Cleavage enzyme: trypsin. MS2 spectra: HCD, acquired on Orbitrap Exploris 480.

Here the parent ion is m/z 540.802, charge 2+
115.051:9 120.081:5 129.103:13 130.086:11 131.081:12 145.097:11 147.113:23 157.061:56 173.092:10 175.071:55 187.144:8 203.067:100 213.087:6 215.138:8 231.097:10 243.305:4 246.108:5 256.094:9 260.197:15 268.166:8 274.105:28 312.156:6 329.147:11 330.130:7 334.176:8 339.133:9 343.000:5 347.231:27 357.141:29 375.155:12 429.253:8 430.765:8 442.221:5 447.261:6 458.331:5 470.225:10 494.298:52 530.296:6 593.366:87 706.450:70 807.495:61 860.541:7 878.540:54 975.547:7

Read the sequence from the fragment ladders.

The precursor at m/z 540.802, charge 2+, has a neutral mass of 1079.589 Da.

In the y series, reading runs from the C-terminus and begins at water plus a proton (19.018):
y1 147.113: +128.095 = K
y2 260.197: +113.084 = L/I
y3 347.231: +87.034 = S
y4 494.298: +147.067 = F
y5 593.366: +99.068 = V
y6 706.450: +113.084 = L/I
y7 807.495: +101.045 = T
y8 878.540: +71.045 = A
Remaining mass between the last y ion and MH+: 202.06 = a gap that fits D + S (order open)

The b ions, taken from the N-terminus, build up from a proton (1.007):
b2 203.067: +202.060 = a gap that fits A + M, or D + S (order open)
b3 274.105: +71.038 = A
b4 375.155: +101.050 = T

What the steps support is {202.060}ATLVFSLK; they leave the rest open. Mass does not tell L from I, so L stands for either.

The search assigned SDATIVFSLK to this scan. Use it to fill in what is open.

202.060 = SD (calculated 202.059)
Total: 1079.586 Da calculated, 1079.589 Da from the precursor.

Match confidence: near certain
Marked peaks: imm F = 120.081, y1-H2O+ = 129.103, y1-NH3+ = 130.086, int(AT-CO) = 145.097, y1+ = 147.113, int(AT) = 173.092, a2+ = 175.071, int(TI-CO) = 187.144, b2+ = 203.067, int(TI) = 215.138, a3+ = 246.108, b3-H2O+ = 256.094, y2+ = 260.197, b3+ = 274.105, int(VFS) = 334.176, y3+ = 347.231, b4-H2O+ = 357.141, b4+ = 375.155, y8-H2O++ = 430.765, int(IVFS) = 447.261, b5-H2O+ = 470.225, y4+ = 494.298, y5+ = 593.366, y6+ = 706.450, y7+ = 807.495, y8+ = 878.540, y9-H2O+ = 975.547